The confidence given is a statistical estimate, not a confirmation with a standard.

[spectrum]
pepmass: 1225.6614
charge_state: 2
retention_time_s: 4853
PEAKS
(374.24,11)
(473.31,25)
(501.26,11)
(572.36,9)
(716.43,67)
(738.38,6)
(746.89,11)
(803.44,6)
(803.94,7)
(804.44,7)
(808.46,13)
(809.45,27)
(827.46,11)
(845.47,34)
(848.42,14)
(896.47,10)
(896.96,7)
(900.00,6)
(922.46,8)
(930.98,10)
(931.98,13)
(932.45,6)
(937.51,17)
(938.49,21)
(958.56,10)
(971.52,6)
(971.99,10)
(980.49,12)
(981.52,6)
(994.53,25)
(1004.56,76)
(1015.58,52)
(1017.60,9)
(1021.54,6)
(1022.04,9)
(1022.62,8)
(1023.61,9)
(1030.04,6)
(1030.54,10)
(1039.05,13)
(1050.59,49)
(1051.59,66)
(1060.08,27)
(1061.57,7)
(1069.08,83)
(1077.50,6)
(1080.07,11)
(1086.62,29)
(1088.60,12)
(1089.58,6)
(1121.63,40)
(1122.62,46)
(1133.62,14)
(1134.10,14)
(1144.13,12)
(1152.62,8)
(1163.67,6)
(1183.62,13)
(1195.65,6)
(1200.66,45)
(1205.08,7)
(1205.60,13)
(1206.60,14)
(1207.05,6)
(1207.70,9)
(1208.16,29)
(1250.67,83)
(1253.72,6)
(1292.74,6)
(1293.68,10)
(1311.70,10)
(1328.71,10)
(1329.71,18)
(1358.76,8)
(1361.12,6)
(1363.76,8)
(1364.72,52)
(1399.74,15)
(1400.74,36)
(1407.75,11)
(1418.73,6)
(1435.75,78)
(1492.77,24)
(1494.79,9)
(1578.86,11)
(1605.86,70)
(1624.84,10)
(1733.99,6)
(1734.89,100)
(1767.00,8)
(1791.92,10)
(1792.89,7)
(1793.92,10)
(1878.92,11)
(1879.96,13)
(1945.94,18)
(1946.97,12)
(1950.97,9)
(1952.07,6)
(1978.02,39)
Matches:
  ALEEPLRQIAQ(+0.98)NAGLEGSVVVQK	95%
Mods: deamidation on Q11; Precursor error: -3.8 ppm; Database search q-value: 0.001
Ions assigned: 374.24 = y3, 473.31 = y4, 716.43 = y7, 845.47 = y8, 958.56 = y9, 1015.58 = y10, 1086.62 = y11, 1200.66 = y12, 1329.71 = y13, 1400.74 = y14, 1004.56 = y19 2+, 1069.08 = y20 2+, 1133.62 = y21 2+, 809.45 = b7, 937.51 = b8, 1050.59 = b9, 1121.63 = b10, 1250.67 = b11, 1364.72 = b12, 1435.75 = b13, 1492.77 = b14, 746.89 = b14 2+, 1605.86 = b15, 803.44 = b15 2+, 1734.89 = b16, 1791.92 = b17, 896.47 = b17 2+, 1978.02 = b19, 1039.05 = b20 2+, 1152.62 = b22 2+, 827.46 = y8-H2O, 1183.62 = y12-NH3, 1311.70 = y13-H2O, 1624.84 = y16-NH3, 1060.08 = y20-H2O 2+, 1418.73 = b13-NH3, 738.38 = b14-NH3 2+, 930.98 = b18-H2O 2+, 1030.04 = b20-H2O 2+, 1030.54 = b20-NH3 2+, 1080.07 = b21-NH3 2+, 1407.75 = a13, 803.94 = b15 2+ M+1, 804.44 = b15 2+ M+2

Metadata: Enzyme: trypsin. Recorded with CID fragmentation (instrument: LTQ Orbitrap Velos).